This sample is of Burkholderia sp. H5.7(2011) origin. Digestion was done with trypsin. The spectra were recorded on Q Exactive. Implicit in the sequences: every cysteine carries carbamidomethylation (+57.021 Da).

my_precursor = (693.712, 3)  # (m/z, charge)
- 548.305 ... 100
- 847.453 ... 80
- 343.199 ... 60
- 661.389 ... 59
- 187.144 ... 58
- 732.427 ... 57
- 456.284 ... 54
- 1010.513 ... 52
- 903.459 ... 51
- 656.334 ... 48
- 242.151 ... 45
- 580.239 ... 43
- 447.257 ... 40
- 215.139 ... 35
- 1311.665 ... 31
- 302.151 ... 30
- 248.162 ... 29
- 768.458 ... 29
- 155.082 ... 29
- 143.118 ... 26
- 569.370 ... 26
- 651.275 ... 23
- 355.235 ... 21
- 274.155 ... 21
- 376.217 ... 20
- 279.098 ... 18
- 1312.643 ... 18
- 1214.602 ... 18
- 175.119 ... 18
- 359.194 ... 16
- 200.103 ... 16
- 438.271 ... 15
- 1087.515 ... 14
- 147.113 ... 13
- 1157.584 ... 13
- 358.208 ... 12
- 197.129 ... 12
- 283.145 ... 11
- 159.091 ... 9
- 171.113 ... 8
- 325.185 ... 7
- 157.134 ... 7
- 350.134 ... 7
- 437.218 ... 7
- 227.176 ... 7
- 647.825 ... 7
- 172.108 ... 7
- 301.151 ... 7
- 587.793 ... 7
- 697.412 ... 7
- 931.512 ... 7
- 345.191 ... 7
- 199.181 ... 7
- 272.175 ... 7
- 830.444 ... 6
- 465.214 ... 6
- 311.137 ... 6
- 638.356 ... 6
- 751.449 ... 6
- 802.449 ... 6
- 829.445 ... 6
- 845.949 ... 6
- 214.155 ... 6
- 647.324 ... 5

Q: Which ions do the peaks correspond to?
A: 147.113 [y1 +K]; 248.162 [y2 +T]; 376.217 [y3 +Q]; 447.257 [y4 +A]; 548.305 [y5 +T]; 661.389 [y6 +L]; 732.427 [y7 +A]; 847.453 [y8 +D]; 1010.513 [y9 +Y]; 1157.584 [y10 +F]; 1214.602 [y11 +G]; 1311.665 [y12 +P]; 656.334 [y12(2+)]; 215.139 [b2 +TL]; 343.199 [b3 +Q]; 456.284 [b4 +L]; 569.370 [b5 +I]; 768.458 [b7 +QA]; 358.208 [y3-H2O]; 359.194 [y3-NH3]; 829.445 [y8-H2O]; 647.324 [y12-H2O(2+)]; 647.825 [y12-NH3(2+)]; 197.129 [b2-H2O]; 325.185 [b3-H2O]; 438.271 [b4-H2O]; 751.449 [b7-NH3]; 187.144 [a2]; 155.082 [internal PG]; 172.108 [internal QA-CO]; 199.181 [internal LI-CO]; 200.103 [internal QA]; 214.155 [internal LQ-CO]; 227.176 [internal LI]; 242.151 [internal LQ]; 279.098 [internal YD]; 283.145 [internal FY-CO]; 301.151 [internal TAQ]; 302.151 [internal PGF]; 311.137 [internal FY]; 350.134 [internal YDA]; 355.235 [internal LQL]; 465.214 [internal PGFY]; 580.239 [internal PGFYD]; 651.275 [internal PGFYDA]

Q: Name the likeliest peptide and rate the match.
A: {"TLQLIQAPGFYDALTAQTK": 0.99}

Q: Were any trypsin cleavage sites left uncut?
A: It has none.

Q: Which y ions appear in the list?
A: y1, y2, y3, y4, y5, y6, y7, y8, y9, y10, y11 and y12.

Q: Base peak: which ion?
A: m/z 548.305 is due to y5, that is, the last 5 residues (TAQTK), charge 1+.